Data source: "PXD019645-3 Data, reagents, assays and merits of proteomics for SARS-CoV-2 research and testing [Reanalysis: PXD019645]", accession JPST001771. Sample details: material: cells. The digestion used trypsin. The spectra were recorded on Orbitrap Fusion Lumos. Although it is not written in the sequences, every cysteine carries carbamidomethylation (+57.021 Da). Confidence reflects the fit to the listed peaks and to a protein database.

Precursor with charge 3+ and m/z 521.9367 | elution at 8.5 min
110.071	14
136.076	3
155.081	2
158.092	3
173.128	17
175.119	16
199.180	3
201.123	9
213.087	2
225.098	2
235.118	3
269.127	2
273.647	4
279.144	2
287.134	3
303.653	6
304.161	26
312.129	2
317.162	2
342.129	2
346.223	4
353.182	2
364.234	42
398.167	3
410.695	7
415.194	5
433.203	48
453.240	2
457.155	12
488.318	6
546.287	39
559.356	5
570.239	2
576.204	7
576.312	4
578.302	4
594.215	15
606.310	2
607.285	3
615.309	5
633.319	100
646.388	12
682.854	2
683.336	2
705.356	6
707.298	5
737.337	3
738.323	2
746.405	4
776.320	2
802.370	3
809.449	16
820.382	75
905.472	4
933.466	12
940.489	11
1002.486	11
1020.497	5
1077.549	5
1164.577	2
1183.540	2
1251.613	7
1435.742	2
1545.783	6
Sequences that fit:
* QALSSHMYSASLLR (99%)
PTMs: none | Theoretical neutral mass: 1562.7875 Da | Backbone bonds with an ion: 11 of 13 | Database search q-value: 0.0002 | Residues whose order the peaks leave open: S11-L13
Assigned peaks: 809.45 -> y7; 175.12 -> y1; 110.07 -> imm(H); 646.39 -> y6; 940.49 -> y8; 1251.61 -> y11; 303.65 -> b6-18^2; 488.32 -> y4; 1077.55 -> y9; 559.36 -> y5; 607.29 -> b6-17; 136.08 -> imm(Y); 737.34 -> b7-18; 158.09 -> y1-17; 682.85 -> y12^2; 738.32 -> b7-17; 1164.58 -> y10; 1435.74 -> y13